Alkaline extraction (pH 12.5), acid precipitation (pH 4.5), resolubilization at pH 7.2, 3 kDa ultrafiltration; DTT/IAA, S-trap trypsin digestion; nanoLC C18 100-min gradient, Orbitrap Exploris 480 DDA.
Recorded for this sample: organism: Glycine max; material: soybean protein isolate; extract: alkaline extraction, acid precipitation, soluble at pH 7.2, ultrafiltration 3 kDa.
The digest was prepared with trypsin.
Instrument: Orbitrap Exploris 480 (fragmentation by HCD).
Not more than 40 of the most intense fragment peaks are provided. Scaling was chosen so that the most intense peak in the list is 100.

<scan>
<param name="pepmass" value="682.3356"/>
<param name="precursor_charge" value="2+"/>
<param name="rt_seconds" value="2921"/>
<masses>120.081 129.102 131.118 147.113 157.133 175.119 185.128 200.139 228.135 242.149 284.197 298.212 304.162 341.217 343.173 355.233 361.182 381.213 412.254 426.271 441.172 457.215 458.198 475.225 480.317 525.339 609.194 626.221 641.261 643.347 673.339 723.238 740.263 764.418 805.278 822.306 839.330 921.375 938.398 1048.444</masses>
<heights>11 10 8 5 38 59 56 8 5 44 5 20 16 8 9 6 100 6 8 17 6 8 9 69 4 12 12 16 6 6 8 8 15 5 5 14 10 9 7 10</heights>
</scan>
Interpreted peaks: a2 at 157.133, y1 at 175.119, b2 at 185.128, internal QV-CO at 200.139, internal QV at 228.135, internal IQ at 242.149, b3 at 298.212, y2 at 304.162, internal IQV at 341.217, y3-H2O at 343.173, internal LIQ at 355.233, y3 at 361.182, b4 at 426.271, y4-H2O at 457.215, y4-NH3 at 458.198, y4 at 475.225, b5 at 525.339, y5-NH3 at 609.194, y5 at 626.221, y6-NH3 at 723.238, y6 at 740.263, y7-NH3 at 822.306, y7 at 839.330, y8-NH3 at 921.375, y8 at 938.398, y9-H2O at 1048.444
Peptide: ALIQVVNC(triox)NGER
Estimated confidence: good
Not ruled out: -
Modified residues: trioxidation on C8
Mass error: +0.4 ppm
Explained intensity: 86%
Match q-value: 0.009
Protein's organism: Glycine max
Neutral mass: 1362.657 Da
Order taken from the database: A1-L2